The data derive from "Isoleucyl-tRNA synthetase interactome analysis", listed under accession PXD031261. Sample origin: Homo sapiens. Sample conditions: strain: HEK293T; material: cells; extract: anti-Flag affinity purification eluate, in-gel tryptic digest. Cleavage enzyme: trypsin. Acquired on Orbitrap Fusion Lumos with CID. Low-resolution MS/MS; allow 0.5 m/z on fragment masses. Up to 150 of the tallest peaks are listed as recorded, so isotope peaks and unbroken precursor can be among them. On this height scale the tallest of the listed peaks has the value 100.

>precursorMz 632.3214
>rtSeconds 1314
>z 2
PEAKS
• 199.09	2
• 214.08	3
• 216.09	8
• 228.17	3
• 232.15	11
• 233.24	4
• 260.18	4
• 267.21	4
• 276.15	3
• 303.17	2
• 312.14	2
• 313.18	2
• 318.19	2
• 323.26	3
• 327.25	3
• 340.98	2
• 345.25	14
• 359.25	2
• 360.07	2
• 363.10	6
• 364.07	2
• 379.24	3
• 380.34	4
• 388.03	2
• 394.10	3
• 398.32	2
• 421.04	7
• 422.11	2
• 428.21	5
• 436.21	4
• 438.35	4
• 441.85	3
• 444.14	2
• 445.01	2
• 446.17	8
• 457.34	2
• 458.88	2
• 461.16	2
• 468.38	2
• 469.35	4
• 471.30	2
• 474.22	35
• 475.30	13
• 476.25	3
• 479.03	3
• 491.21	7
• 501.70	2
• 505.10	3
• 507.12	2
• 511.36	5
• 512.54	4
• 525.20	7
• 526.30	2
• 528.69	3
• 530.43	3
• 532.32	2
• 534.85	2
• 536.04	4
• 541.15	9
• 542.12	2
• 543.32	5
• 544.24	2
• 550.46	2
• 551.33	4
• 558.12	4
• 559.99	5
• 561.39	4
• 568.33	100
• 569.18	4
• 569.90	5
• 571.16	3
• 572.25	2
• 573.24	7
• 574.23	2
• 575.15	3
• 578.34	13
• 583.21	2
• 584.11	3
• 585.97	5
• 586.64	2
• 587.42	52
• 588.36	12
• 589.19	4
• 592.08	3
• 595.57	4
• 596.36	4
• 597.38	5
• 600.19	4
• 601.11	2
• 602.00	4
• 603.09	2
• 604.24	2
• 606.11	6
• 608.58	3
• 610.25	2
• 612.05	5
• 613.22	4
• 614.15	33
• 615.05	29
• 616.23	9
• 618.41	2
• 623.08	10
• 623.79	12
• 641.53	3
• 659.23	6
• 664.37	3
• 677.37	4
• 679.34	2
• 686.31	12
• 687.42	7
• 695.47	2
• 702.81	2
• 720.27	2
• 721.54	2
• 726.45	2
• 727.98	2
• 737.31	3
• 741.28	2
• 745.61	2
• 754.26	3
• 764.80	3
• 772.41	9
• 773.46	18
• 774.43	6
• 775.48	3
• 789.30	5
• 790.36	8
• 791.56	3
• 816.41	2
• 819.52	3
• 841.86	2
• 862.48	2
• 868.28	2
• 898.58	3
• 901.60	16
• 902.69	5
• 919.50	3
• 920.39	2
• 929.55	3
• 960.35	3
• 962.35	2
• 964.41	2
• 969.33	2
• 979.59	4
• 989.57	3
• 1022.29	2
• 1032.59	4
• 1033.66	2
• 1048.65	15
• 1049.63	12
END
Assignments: y2 = 232.15 | y3 = 345.25 | y4 = 474.22 | y5 = 587.42 | y6 = 686.31 | y7 = 773.46 | y8 = 901.60 | y9 = 1048.65 | b2 = 216.09 | b3 = 363.10 | b4 = 491.21 | b5 = 578.34 | b6 = 677.37 | b7 = 790.36 | b8 = 919.50 | b9 = 1032.59 | b2-NH3 = 199.09 | b7-H2O = 772.41 | parent-H2O^2 = 623.08 | b3 13C = 364.07 | y4 13C = 475.30 | y5 13C = 588.36 | y6 13C = 687.42 | y7 13C = 774.43 | b7 13C = 791.56 | y8 13C = 902.69 | b8 13C = 920.39 | b9 13C = 1033.66 | y9 13C = 1049.63
Match: SQM(ox)QSVIELGR (very high, 99%)
PTMs: oxidation on M3
Precursor mass error: -0.5 ppm
Intensity explained: 36%
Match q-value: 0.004
From protein: Isoleucine--tRNA ligase, cytoplasmic (IARS1, P41252)
Position in protein: 823-833
Protein's organism: Homo sapiens
Neutral mass: 1262.628 Da
Cleavage: one end was not made by the enzyme